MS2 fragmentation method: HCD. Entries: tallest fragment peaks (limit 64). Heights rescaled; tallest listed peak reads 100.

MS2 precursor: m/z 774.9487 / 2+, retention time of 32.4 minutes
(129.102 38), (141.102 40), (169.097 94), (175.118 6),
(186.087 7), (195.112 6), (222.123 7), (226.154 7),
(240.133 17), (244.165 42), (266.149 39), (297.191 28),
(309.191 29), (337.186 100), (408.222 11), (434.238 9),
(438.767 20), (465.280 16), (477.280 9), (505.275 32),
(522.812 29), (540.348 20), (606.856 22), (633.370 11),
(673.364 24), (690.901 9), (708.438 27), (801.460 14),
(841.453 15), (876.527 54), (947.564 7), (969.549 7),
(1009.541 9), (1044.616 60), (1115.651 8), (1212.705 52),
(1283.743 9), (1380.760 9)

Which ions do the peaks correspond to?
244.165 y_2 +PK; 540.348 y_5 +PAK; 708.438 y_7 +PA; 876.527 y_9 +PA; 438.767 y_9^2+; 947.564 y_10 +A; 1044.616 y_11 +P; 522.812 y_11^2+; 1115.651 y_12 +A; 1212.705 y_13 +P; 606.856 y_13^2+; 1283.743 y_14 +A; 690.901 y_15^2+ +P; 169.097 b_2 +PA; 266.149 b_3 +P; 337.186 b_4 +A; 434.238 b_5 +P; 505.275 b_6 +A; 673.364 b_8 +PA; 841.453 b_10 +PA; 1009.541 b_12 +PA; 129.102 y_1-H2O; 226.154 y_2-H2O; 141.102 a_2; 309.191 a_4; 477.280 a_6; 240.133 int(APA); 297.191 int(PAK); 465.280 int(PAPAK)

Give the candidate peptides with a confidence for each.
PAPAPAPAPAPAPAKPK
Confidence in the match: 99%

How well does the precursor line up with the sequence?
Theoretical m/z 774.9485; mass error +0.3 ppm.

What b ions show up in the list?
b2, b3, b4, b5, b6, b8, b10 and b12.

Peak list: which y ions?
y2, y5, y7, y9, y10, y11, y12, y13, y14 and y15.

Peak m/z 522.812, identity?
m/z 522.812 corresponds to y_11^2+, i.e. the last 11 residues (PAPAPAPAKPK), charge 2+.